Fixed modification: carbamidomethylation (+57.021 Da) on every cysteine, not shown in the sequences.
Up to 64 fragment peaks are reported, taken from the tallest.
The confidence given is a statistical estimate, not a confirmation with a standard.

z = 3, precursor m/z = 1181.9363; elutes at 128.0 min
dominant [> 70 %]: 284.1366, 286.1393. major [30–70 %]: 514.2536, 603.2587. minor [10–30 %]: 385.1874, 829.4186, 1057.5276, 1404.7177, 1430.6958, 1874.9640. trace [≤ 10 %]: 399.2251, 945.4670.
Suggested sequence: DAVIDLGYVERGELTLEQLDEKLDLLSMTHAG, 0.90
PTMs: none
Formula: C154H251N39O54S
Calculated monoisotopic mass: 3542.7814 Da
Error: +1.6 ppm
Explained intensity: 89%
Cleavages seen: 9 of 31
Observed mass: 3542.787 Da
Order not shown by the fragments: D1-V3, L6-G7, Y8-K22, L23-D24, S27-M28, H30-G32
Labelled peaks:
mz,ion
284.1366,y3
286.1393,b3
385.1874,y4
399.2251,b4
514.2536,b5
603.2587,y6
829.4186,y8
1057.5276,y10
1430.6958,y25²⁺

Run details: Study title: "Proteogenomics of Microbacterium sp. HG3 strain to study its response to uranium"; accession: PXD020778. The sample derives from Microbacterium sp. The sample: strain: HG3. Peptides were generated by digestion with trypsin. The experiment used Q Exactive HF as its mass spectrometer.